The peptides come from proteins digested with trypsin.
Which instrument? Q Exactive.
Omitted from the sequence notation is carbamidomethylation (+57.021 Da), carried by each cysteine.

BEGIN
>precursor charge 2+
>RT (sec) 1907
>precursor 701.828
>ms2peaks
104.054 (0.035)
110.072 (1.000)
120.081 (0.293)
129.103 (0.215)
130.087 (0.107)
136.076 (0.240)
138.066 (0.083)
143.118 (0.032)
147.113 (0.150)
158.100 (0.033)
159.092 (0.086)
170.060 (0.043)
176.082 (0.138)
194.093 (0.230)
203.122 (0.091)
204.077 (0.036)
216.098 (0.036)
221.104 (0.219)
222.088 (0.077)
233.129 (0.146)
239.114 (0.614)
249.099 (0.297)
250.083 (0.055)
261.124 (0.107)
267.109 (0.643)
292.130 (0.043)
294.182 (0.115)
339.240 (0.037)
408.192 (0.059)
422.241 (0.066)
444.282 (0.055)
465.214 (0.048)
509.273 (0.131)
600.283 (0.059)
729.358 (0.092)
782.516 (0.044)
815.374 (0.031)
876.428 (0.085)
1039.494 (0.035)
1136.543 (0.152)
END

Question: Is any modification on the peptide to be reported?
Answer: Nope.

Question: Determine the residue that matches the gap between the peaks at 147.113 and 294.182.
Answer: The gap equals 147.069 and corresponds to phenylalanine (F), which has a residue mass of 147.068.

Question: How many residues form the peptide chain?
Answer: Number of residues: 12.

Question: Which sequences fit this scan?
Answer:
1) HEPYFGYSGAFK (prob. 0.99)

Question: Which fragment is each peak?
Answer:
| m/z | ion |
|---|---|
| 147.113 | y1 |
| 294.182 | y2 |
| 422.241 | y4 |
| 509.273 | y5 |
| 729.358 | y7 |
| 876.428 | y8 |
| 1039.494 | y9 |
| 1136.543 | y10 |
| 267.109 | b2 |
| 129.103 | y1-H2O |
| 130.087 | y1-NH3 |
| 249.099 | b2-H2O |
| 239.114 | a2 |
| 216.098 | SGA internal |
| 233.129 | PY-CO internal |
| 261.124 | PY internal |
| 408.192 | PYF internal |
| 465.214 | PYFG internal |
| 110.072 | imm(H) |
| 120.081 | imm(F) |
| 136.076 | imm(Y) |

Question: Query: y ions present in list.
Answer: y1, y2, y4, y5, y7, y8, y9 and y10.

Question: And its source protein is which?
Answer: Serotransferrin (TF, P27425), residues 203 to 214 (other genes whose proteins hold it: 1).

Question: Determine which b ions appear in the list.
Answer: b2.